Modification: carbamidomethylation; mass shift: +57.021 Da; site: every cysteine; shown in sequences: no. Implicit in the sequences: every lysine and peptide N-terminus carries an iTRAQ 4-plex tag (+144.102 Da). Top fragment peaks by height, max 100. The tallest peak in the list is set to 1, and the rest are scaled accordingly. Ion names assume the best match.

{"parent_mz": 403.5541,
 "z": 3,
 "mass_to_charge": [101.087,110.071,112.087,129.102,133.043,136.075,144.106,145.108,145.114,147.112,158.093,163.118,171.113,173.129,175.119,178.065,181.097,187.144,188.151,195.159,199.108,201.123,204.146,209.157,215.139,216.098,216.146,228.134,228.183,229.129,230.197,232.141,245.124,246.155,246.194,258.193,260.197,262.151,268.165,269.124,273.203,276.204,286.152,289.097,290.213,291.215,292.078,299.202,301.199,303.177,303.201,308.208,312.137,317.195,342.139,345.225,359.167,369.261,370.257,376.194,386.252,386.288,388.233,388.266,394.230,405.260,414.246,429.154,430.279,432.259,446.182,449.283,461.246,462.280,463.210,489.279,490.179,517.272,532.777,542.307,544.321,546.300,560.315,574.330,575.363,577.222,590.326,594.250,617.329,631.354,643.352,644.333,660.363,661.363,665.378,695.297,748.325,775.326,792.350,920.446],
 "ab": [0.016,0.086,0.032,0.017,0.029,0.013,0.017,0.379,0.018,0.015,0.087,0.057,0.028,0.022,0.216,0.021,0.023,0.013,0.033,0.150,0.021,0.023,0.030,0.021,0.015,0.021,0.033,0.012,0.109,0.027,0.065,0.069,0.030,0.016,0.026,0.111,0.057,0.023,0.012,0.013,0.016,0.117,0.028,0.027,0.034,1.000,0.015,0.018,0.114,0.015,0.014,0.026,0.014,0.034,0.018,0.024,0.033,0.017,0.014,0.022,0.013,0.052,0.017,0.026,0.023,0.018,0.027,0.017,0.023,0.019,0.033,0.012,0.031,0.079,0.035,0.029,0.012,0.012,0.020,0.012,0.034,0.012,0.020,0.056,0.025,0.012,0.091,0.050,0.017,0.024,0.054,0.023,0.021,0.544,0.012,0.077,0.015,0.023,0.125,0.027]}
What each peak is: 112.087 imm R-NH3, 133.043 imm C(cam), 145.108 cleaved tag, 158.093 y1-NH3, 175.119 y1, 209.157 b1²⁺, 286.152 y2-NH3, 299.202 b3-H2O²⁺, 303.177 y2, 308.208 b3²⁺, 446.182 y3-NH3, 463.210 y3, 577.222 y4-NH3, 594.250 y4, 695.297 y5, 775.326 y6-NH3, 792.350 y6
Peptide call: KPTMCQR (90%)
Modifications: only the fixed ones
Chemical formula: C44[13C]6H89N15[15N]2O13S2
Monoisotopic mass: 1207.6409 Da
Error: -0.4 ppm
Cleavages seen: 6 of 6
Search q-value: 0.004
Order not shown by the fragments: none

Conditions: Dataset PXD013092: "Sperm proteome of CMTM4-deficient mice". The sample comes from Mus musculus. Sample details: material: sperm; itraq mix: Cmtm4 knockout and wild type. The protease used was trypsin. Source instrument: Q Exactive.